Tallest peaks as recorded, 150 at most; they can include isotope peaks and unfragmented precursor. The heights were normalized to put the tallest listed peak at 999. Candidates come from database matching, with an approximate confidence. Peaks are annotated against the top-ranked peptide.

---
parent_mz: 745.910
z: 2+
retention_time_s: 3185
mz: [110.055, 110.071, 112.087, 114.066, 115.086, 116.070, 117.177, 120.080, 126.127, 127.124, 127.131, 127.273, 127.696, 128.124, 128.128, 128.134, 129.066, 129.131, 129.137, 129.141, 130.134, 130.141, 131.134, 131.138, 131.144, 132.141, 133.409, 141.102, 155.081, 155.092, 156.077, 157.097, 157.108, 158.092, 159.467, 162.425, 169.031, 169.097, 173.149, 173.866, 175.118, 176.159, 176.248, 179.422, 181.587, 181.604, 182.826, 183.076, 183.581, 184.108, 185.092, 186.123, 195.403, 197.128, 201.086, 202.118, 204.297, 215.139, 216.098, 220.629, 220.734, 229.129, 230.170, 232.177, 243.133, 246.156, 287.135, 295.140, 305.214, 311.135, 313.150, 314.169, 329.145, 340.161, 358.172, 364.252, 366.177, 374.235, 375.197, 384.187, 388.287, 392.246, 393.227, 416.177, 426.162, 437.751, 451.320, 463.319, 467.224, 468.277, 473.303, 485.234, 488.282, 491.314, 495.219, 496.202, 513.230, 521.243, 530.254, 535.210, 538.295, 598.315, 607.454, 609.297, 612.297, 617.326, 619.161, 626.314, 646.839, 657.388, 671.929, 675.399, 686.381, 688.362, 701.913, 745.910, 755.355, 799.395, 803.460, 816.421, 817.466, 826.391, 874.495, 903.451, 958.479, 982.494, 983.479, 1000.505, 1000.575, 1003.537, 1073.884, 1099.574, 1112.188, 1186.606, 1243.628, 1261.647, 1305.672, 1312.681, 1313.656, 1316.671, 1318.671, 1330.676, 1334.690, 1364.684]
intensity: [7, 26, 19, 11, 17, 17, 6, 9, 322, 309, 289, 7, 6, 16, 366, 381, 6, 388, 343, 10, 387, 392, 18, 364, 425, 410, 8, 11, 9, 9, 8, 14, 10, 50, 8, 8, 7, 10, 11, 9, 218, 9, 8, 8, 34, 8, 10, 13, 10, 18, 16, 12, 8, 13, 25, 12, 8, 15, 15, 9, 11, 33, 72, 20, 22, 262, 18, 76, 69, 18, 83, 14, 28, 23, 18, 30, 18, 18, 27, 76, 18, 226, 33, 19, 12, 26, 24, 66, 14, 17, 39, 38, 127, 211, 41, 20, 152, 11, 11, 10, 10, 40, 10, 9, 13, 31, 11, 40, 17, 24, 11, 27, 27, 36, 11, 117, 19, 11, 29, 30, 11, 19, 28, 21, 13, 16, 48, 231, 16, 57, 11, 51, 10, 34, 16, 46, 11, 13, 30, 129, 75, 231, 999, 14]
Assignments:
mz,ion
131.144,reporter
132.141,reporter
130.141,reporter
129.131,reporter
130.134,reporter
128.134,reporter
128.128,reporter
131.138,reporter
129.137,reporter
126.127,reporter
127.124,reporter
127.131,reporter
246.156,y2
1000.505,y9
392.246,b1
175.118,y1
491.314,b2
513.230,int PSQAE
488.282,y4
745.910,p++
313.150,int PSQ
384.187,int PSQA
295.140,int PSQ-H2O
305.214,whole tag
463.319,a2
1003.537,b7
1099.574,y10
158.092,y1-NH3
983.479,y9-NH3
626.314,int PSQAEI
473.303,b2-H2O
688.362,y6
229.129,y2-NH3
617.326,y5
816.421,y7
364.252,a1
803.460,b5
874.495,b6
329.145,int QAE
375.197,y3
675.399,b4
657.388,b4-H2O
903.451,y8
416.177,int SQAE
112.087,imm(R-NH3)
358.172,y3-NH3
131.134,reporter
287.135,int SQA
311.135,int QAE-H2O
128.124,reporter
982.494,y9-H2O
314.169,int AEI
799.395,y7-NH3
157.108,y1-H2O
129.141,reporter
Candidates, best first:
- [TMTpro]-SVPSQAEIEAR, probability 99%
Modifications: a TMTpro tag on the N-terminus; Taxon: Mus musculus; Observed mass: 1489.805 Da

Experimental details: Species sampled: Mus musculus. Conditions of this sample: material: chondrocytes; extract: total protein (unenriched); fraction: 04. Peptides were generated by digestion with trypsin. Tandem mass spectra were obtained on Orbitrap Fusion Lumos.